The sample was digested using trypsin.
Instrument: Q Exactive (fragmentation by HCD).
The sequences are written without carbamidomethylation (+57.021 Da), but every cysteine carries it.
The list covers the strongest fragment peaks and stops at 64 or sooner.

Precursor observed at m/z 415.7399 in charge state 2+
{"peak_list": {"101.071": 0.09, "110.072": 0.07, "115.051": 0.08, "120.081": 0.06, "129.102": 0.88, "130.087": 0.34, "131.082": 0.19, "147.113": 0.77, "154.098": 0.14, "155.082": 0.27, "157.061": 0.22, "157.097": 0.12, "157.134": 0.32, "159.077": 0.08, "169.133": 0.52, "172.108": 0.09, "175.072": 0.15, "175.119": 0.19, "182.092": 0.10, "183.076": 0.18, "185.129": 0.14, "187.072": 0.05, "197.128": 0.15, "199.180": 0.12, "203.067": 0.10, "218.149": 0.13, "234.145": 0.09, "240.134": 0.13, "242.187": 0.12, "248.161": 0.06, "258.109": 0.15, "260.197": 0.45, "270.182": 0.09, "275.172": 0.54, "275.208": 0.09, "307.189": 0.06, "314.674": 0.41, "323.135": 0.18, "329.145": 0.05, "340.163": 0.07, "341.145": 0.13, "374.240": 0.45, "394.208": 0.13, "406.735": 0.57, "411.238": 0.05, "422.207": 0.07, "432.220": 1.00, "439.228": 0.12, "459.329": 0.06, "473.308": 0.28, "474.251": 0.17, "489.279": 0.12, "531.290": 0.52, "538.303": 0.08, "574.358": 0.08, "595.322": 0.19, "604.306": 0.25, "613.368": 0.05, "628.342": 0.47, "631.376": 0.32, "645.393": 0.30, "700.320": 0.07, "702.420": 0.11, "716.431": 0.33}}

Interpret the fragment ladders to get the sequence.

The precursor at m/z 415.7399, charge 2+, has a neutral mass of 829.465 Da.

y ladder as read from the C-terminus, with water plus a proton (19.018) as the base:
y1 147.113: +128.095 = K
y2 218.149: +71.036 = A
y3 275.172: +57.023 = G
y4 374.240: +99.068 = V
y5 473.308: +99.068 = V
y6 574.358: +101.050 = T
y7 631.376: +57.018 = G
y8 702.420: +71.044 = A
Gap from the last y ion to MH+: 128.05 = Q

The matched sequence, QAGTVVGAK, has a theoretical mass of 829.466 Da.

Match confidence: firm
Explained peaks: 101.07 = a1, 129.10 = y1-18, 130.09 = y1-17, 147.11 = y1, 172.11 = a2, 182.09 = b2-18, 183.08 = b2-17, 218.15 = y2, 275.17 = y3, 307.19 = y7-18^2+, 340.16 = b4-18, 341.15 = b4-17, 374.24 = y4, 406.74 = parent-18^2+, 439.23 = b5-18, 473.31 = y5, 538.30 = b6-18, 574.36 = y6, 595.32 = b7-18, 613.37 = y7-18, 631.38 = y7, 702.42 = y8